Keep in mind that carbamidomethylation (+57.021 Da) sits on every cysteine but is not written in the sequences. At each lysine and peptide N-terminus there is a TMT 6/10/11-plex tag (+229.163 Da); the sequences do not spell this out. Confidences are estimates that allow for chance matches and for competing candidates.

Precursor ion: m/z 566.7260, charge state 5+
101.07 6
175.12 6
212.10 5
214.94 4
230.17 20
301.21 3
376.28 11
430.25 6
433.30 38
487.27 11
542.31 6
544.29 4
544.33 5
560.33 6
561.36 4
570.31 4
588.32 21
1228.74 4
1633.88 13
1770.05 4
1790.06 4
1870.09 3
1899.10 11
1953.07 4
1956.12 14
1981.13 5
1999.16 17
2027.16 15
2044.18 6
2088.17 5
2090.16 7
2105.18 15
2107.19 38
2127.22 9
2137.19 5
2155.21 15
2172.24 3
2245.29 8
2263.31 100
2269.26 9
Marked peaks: y1 = 376.28, y2 = 433.30, y3 = 561.36, b1 = 301.21, b2 = 430.25, b3 = 487.27, b4 = 588.32, b11 = 1770.05, b12 = 1899.10, b13 = 1956.12, b14 = 2027.16, b15 = 2155.21, b16 = 2269.26, y3-NH3 = 544.33, y14-H2O = 2127.22, b4-H2O = 570.31, b15-H2O = 2137.19, a4 = 560.33, a14 = 1999.16, imm. Q = 101.07, tag ion = 230.17
Candidate: AEGTPNQGKKAEGAQNQGK (99%)
Mods: only the fixed ones
Explained intensity: 50%
Bonds covered: 12 of 18
Residues the ladder does not order: P5-A11

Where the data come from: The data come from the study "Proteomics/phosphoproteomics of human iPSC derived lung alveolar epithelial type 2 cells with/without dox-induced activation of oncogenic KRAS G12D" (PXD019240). Sample origin: Homo sapiens. Experimental condition: strain: iPSC line with NKX2-1 GFP and SFTPC tdTomato reporters; material: iPSC-derived alveolar epithelial type 2 cells; genotype: doxycycline-inducible KRAS G12D in AAVS1; extract: whole proteome; tmt mix: doxycycline vs vehicle. The proteins were cleaved with trypsin. The instrument used was Q Exactive HF-X. Where isotope peaks gave a fragment's charge, it was converted to its singly charged m/z.